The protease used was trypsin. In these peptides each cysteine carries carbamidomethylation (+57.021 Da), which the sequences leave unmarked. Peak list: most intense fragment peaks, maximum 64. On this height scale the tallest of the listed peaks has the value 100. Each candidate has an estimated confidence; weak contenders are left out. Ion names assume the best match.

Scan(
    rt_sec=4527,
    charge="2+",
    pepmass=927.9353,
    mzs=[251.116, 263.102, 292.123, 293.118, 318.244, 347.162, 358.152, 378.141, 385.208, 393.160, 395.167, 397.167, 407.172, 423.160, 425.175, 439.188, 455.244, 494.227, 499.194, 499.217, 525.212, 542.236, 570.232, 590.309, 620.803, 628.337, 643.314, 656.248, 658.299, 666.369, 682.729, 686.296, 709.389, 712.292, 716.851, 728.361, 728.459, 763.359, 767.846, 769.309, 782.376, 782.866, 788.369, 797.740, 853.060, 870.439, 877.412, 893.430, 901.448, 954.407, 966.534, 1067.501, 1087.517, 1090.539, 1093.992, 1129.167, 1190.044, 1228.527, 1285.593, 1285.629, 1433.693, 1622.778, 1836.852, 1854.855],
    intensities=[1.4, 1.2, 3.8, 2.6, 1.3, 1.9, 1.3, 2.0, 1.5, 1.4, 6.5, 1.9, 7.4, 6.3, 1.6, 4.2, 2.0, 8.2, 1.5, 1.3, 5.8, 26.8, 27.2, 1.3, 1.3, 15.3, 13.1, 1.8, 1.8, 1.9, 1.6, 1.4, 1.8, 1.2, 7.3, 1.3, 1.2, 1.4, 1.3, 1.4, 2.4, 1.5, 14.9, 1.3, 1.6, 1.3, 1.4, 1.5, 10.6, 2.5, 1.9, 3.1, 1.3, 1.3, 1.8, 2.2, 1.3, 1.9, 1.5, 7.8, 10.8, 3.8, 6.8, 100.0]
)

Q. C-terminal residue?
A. It is arginine (R).

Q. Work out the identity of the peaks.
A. y5 (628.337); y6 +C (788.369); y7 +L (901.448); y8 +W (1087.517); y10 +PT (1285.629); y10++ (643.314); y11++ +F (716.851); y12++ +M (782.376); b3 +YAG (292.123); b4 +M (423.160); b5 +F (570.232); b8 +PTW (954.407); b9 +L (1067.501); a5 (542.236); precursor (1854.855); int. AGMF (407.172); int. PTWLC (658.299)

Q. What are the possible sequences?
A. YAGMFPTWLCPEQVR
Probability: 99%